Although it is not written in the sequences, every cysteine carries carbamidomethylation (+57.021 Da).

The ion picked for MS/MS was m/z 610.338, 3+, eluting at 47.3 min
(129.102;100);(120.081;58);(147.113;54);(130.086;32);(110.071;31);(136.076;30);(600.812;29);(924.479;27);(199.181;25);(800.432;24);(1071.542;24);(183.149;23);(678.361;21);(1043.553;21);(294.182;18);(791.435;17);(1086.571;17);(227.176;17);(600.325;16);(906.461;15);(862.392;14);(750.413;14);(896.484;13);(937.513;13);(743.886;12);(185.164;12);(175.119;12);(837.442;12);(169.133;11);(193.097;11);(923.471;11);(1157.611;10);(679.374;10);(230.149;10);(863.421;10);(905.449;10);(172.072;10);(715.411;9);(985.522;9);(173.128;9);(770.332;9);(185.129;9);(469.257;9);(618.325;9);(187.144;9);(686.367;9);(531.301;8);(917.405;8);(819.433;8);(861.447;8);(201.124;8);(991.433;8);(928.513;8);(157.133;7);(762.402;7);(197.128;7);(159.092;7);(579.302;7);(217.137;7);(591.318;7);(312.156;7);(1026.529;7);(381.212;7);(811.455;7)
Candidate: TKLDTLATGHLFQEVR
ID confidence: secure, 99%
Also possible: none
Modified residues: none
Calculated monoisotopic mass: 1827.9843 Da
Bonds covered: 10 of 15
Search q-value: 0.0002
Observed mass: 1827.992 Da
Fragment ions: 110.071 is immonium H, 120.081 is immonium F, 175.119 is y1, 230.149 is b2, 579.302 is y10++, 678.361 is y5, 686.367 is y12++, 743.886 is y13++, 791.435 is y6, 800.432 is y14++, 819.433 is b15-NH3++, 928.513 is y7, 985.522 is y8, 1086.571 is y9, 1157.611 is y10

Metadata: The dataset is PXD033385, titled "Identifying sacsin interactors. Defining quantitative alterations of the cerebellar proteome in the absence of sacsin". The study's record names Homo sapiens and Mus musculus. Conditions of this sample: strain: C57BL/6; material: cerebellum; genotype: Sacs knockout; extract: whole tissue lysate (8 M urea); method: Orbitrap Exploris 480. Protease used: trypsin. Method used for fragmentation: HCD.